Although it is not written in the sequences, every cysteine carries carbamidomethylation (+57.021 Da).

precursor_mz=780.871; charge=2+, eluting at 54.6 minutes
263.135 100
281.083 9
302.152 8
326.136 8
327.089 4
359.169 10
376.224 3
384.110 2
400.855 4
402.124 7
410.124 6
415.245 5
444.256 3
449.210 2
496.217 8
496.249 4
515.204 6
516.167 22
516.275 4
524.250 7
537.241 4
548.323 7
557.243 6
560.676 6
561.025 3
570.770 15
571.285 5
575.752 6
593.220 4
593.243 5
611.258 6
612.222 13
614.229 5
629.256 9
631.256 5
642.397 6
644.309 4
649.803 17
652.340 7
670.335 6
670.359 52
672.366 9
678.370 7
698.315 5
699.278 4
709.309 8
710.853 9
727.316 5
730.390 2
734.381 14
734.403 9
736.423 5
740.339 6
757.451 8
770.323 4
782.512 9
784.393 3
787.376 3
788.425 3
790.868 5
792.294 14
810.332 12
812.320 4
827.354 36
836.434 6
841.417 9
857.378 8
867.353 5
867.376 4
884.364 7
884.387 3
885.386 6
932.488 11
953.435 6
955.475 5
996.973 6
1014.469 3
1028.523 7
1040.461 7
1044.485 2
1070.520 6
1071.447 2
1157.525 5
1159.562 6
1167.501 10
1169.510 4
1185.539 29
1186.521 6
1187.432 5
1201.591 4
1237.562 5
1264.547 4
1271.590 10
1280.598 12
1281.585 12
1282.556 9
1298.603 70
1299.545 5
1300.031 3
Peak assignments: y2 (263.14), internal PGF (302.15), internal GPGF (359.17), y3 (376.22), b6 (515.20), b7-NH3 (612.22), b7 (629.26), y7 (734.38), b9-NH3 (810.33), b9 (827.35), b10-NH3 (867.35), b10 (884.36), y9 (932.49), y10-H2O (1028.52), a13 (1157.53), b13-H2O (1167.50), b13 (1185.54), b14-H2O (1280.60), b14-NH3 (1281.59), b14 (1298.60)
Call: GDIDGGNPTGPGFIPF
Assignment confidence: moderate

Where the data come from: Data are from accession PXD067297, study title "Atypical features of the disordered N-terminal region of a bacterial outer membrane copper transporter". Species of origin: Caulobacter vibrioides NA1000. Recorded for this sample: strain: NA1000; medium: PYE. The proteins were cleaved with trypsin. The measurements were made on timsTOF Pro.